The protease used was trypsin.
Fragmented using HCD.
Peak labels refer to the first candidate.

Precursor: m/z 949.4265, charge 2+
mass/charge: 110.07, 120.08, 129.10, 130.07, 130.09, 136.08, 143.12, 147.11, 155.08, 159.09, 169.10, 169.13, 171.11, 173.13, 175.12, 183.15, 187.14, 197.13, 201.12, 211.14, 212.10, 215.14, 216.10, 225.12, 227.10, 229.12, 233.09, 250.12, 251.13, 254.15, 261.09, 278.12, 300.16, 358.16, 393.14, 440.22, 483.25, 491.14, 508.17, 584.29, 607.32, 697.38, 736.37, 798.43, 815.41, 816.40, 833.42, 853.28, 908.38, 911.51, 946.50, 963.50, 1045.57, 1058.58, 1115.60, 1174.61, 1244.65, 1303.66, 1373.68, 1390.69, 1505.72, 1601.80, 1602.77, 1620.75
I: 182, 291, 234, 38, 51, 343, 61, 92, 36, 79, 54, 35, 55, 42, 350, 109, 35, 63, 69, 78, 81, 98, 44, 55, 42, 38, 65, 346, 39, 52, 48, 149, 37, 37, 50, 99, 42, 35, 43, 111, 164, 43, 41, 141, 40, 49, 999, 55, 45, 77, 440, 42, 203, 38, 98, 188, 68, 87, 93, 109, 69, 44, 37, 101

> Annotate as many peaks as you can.
y7 at 833.42, y8 at 946.50, y1 at 175.12, a2 at 250.12, immonium Y at 136.08, immonium F at 120.08, y9 at 1045.57, y10 at 1174.61, y5 at 607.32, b2 at 278.12, int. LP-CO at 183.15, y12 at 1390.69, y14 at 1620.75, y11 at 1303.66, int. LP at 211.14, int. EV-CO at 201.12, y13 at 1505.72, b7 at 853.28, b3 at 393.14, b2-NH3 at 261.09, b4 at 508.17, int. PE at 227.10, y6 at 736.37, y7-H2O at 815.41, int. EV at 229.12, int. EEV at 358.16, b4-NH3 at 491.14

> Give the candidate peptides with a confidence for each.
NYDN[Deamidated]SEEVLPEGFLDR
Match confidence: almost certain

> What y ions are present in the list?
y1, y5, y6, y7, y8, y9, y10, y11, y12, y13 and y14.

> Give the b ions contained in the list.
b2, b3, b4 and b7.